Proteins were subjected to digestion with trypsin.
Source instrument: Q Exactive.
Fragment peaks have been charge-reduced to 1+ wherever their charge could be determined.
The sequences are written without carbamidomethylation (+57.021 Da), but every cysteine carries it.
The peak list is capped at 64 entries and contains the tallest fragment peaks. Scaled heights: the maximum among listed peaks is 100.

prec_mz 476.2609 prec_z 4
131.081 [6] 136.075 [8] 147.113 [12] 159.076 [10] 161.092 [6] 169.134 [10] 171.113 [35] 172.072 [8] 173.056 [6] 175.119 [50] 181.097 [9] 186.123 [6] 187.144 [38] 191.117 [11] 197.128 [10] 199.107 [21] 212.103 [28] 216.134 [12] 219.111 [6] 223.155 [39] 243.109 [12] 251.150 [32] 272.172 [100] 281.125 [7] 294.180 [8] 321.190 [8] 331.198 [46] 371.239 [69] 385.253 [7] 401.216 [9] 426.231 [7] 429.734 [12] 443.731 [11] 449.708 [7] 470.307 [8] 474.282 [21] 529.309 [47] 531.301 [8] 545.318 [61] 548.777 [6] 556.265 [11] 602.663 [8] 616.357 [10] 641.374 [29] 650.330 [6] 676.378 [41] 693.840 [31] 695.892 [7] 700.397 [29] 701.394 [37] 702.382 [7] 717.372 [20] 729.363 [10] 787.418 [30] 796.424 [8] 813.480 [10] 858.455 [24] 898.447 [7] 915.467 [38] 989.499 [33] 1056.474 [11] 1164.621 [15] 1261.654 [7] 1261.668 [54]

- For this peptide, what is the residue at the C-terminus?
  It is arginine (R).

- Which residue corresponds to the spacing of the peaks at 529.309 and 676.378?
  The two peaks differ by 147.069; this matches phenylalanine (F), residue mass 147.068.

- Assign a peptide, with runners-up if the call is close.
  PTLNSKPNFNIFKEPR (99%)

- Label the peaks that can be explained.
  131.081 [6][none] 136.075 [8][none] 147.113 [12][none] 159.076 [10][none] 161.092 [6][none] 169.134 [10][none] 171.113 [35][a2] 172.072 [8][none] 173.056 [6][none] 175.119 [50][y1] 181.097 [9][b2-H2O] 186.123 [6][none] 187.144 [38][none] 191.117 [11][none] 197.128 [10][none] 199.107 [21][b2] 212.103 [28][none] 216.134 [12][none] 219.111 [6][none] 223.155 [39][none] 243.109 [12][none] 251.150 [32][none] 272.172 [100][y2] 281.125 [7][none] 294.180 [8][b3-H2O] 321.190 [8][b6++] 331.198 [46][none] 371.239 [69][none] 385.253 [7][none] 401.216 [9][y3] 426.231 [7][b4] 429.734 [12][none] 443.731 [11][none] 449.708 [7][none] 470.307 [8][none] 474.282 [21][none] 529.309 [47][y4] 531.301 [8][none] 545.318 [61][none] 548.777 [6][b10-NH3++] 556.265 [11][none] 602.663 [8][none] 616.357 [10][none] 641.374 [29][none] 650.330 [6][none] 676.378 [41][y5] 693.840 [31][none] 695.892 [7][none] 700.397 [29][none] 701.394 [37][none] 702.382 [7][none] 717.372 [20][none] 729.363 [10][none] 787.418 [30][y13-NH3++] 796.424 [8][none] 813.480 [10][none] 858.455 [24][none] 898.447 [7][none] 915.467 [38][none] 989.499 [33][none] 1056.474 [11][none] 1164.621 [15][y9] 1261.654 [7][none] 1261.668 [54][y10]